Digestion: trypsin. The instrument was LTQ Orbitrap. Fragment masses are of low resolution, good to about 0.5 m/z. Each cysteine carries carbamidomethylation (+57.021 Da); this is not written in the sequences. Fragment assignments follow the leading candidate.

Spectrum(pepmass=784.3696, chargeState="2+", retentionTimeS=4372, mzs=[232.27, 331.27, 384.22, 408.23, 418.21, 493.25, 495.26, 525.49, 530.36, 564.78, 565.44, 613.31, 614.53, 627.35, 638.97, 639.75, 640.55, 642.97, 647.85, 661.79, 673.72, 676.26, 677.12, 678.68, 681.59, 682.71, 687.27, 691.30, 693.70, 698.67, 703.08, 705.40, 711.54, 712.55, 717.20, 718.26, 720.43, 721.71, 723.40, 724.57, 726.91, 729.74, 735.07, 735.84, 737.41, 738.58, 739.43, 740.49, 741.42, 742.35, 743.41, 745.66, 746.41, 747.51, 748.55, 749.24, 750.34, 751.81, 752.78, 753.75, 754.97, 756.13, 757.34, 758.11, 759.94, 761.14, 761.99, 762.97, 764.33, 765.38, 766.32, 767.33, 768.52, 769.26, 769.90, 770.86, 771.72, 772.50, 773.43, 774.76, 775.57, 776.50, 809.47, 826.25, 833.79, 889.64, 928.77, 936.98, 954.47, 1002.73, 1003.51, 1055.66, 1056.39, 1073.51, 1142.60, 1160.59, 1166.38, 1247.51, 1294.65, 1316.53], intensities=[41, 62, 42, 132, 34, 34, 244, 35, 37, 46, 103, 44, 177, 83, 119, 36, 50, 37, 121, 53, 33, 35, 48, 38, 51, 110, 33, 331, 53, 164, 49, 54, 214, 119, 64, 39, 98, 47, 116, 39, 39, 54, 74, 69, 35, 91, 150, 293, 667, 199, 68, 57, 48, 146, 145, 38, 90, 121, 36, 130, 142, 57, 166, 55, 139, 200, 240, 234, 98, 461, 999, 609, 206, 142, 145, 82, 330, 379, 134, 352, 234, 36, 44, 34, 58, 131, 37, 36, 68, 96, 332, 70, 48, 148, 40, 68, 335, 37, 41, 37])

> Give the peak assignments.
* 384.22 = b4-H2O
* 565.44 = b5
* 614.53 = y6
* 638.97 = y11-H2O++
* 647.85 = y11++
* 691.30 = y12++
* 726.91 = y13++
* 826.25 = b7
* 889.64 = y8
* 954.47 = b8
* 1003.51 = y9
* 1166.38 = y10
* 1294.65 = y11

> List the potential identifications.
DASQYNFQLSSSSK(+6), 99%